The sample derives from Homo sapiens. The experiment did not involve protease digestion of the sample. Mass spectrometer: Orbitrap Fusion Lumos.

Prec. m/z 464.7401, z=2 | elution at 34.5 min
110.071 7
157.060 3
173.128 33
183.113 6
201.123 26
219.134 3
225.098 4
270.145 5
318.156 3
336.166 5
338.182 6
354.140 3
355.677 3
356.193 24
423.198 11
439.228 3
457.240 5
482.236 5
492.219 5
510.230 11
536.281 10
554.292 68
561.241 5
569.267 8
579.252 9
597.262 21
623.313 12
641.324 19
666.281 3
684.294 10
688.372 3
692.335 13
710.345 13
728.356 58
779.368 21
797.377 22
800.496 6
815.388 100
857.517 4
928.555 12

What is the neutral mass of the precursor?
Take the m/z, subtract 1.00728, multiply what remains by 2, and you get 927.466 Da.

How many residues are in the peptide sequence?
The peptide has 9 residues.

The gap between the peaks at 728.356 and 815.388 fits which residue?
The interval measures 87.032 and matches serine (S), residue mass 87.032.

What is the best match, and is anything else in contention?
ISSSPTHSL
Confidence in the match: 99%

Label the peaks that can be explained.
219.134 y2 +SL; 356.193 y3 +H; 457.240 y4 +T; 554.292 y5 +P; 641.324 y6 +S; 728.356 y7 +S; 815.388 y8 +S; 201.123 b2 +IS; 710.345 b7; 355.677 b7^2; 797.377 b8 +S; 338.182 y3-H2O; 439.228 y4-H2O; 536.281 y5-H2O; 623.313 y6-H2O; 183.113 b2-H2O; 270.145 b3-H2O; 692.335 b7-H2O; 779.368 b8-H2O; 173.128 a2; 225.098 int HS; 318.156 int PTH-H2O; 336.166 int PTH; 423.198 int SPTH; 110.071 H immonium

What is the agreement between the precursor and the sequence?
Expected m/z 464.7404; deviation -0.6 ppm.

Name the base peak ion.
The signal at m/z 815.388 is annotated y8: the last 8 residues (SSSPTHSL), charge 1+.